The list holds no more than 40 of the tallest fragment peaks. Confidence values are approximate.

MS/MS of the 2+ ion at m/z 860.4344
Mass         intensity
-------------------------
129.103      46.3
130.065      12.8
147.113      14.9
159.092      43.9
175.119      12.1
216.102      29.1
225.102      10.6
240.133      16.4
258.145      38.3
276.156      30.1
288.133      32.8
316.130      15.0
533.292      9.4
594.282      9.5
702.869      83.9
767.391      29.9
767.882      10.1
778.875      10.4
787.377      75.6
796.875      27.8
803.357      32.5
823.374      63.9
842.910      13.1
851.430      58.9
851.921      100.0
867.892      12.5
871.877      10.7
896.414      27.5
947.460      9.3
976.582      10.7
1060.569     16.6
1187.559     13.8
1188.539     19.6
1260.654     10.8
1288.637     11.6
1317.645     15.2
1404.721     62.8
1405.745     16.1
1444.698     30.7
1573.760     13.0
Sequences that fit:
- WESGSLLEREEKEK	0.90
Molecular formula: C74H118N20O27; Precursor error: +3.9 ppm; Explained intensity: 66%; Cleavages seen: 6 of 13; Taxon: Homo sapiens; Neutral mass: 1718.854 Da
Assigned peaks: 129.103 y1-H2O | 147.113 y1 | 159.092 imm W | 258.145 y2-H2O | 276.156 y2 | 288.133 a2 | 316.130 b2 | 533.292 y4 | 594.282 b10²⁺ | 702.869 y12²⁺ | 767.391 y13²⁺ | 778.875 b13-NH3²⁺ | 787.377 b13²⁺ | 851.430 p-H2O²⁺ | 851.921 p-NH3²⁺ | 1060.569 y8 | 1187.559 b10 | 1404.721 y12 | 1444.698 b12 | 1573.760 b13

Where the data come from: Source organism: Homo sapiens. Experimental condition: strain: LoVo. Cleavage enzyme: trypsin. These are HCD spectra.